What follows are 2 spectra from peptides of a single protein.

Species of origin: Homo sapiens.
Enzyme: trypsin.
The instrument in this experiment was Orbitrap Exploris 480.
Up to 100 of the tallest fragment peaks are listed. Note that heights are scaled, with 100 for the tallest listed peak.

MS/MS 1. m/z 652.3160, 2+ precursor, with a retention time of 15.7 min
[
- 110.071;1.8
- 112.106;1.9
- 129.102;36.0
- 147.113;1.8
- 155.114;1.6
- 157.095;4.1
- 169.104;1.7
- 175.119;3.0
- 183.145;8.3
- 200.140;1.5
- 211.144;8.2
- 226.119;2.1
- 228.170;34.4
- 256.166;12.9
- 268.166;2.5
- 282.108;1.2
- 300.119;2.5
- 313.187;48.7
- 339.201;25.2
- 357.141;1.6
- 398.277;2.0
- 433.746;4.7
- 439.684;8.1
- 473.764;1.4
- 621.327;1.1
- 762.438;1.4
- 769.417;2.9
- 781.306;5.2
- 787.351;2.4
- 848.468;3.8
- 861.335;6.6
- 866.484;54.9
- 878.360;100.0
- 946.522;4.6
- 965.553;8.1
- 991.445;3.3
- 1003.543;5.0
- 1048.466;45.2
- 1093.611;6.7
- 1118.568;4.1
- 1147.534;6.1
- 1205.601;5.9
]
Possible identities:
- [Carbamidomethyl]-VVGIPGC[Carbamidomethyl]QTC[Carbamidomethyl]R: 85%
- something else: 15%
Peak assignments:
a1 129.102
b1 157.095
y1 175.119
internal IP 211.144
a2 228.170
b2 256.166
internal GIP 268.166
b3 313.187
y7^2 439.684
y6 781.306
y7-17 861.335
y7 878.360
y8 991.445
y9 1048.466
y10 1147.534

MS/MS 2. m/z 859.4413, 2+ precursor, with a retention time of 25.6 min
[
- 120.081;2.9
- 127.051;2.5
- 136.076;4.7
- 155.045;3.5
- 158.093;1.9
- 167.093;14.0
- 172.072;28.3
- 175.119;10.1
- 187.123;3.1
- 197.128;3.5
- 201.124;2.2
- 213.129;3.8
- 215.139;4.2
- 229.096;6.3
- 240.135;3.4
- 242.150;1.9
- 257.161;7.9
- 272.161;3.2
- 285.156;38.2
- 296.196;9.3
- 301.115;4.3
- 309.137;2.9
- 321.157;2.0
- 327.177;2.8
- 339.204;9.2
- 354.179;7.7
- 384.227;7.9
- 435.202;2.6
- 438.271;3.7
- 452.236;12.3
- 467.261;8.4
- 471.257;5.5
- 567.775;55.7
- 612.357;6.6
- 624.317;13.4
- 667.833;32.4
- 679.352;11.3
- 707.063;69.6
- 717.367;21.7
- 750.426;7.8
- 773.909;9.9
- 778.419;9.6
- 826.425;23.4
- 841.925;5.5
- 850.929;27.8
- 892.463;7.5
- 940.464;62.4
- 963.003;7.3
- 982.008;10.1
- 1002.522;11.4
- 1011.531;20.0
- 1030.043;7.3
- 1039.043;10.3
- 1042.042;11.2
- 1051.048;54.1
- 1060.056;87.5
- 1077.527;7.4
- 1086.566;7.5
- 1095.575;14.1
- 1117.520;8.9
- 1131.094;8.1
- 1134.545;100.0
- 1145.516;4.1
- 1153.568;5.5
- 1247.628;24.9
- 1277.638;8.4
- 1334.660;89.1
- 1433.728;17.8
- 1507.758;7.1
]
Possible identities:
- GNLVSIH[Carbamidomethyl]NFNINYR: 90%
Peak assignments:
Imm-F 120.081
Imm-Y 136.076
b2-17 155.045
y1-17 158.093
b2 172.072
y1 175.119
internal SI 201.124
a3 257.161
b3 285.156
y2-17 321.157
b4 384.227
y3-17 435.202
b5 471.257
y8^2 567.775
y9^2 624.317
y10^2 667.833
y5 679.352
y11^2 717.367
a7 750.426
y12^2 773.909
b7 778.419
y6 826.425
parent-17^2 850.929
b8 892.463
y7 940.464
y8-17 1117.520
y8 1134.545
b10 1153.568
y9 1247.628
y10 1334.660
y11 1433.728

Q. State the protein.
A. Bone marrow proteoglycan (PRG2, P13727).

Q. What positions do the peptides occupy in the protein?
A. VVGIPGCQTCR (98-108), GNLVSIHNFNINYR (131-144).

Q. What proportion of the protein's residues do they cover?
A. The protein has 222 residues and they cover 25 of them (11%).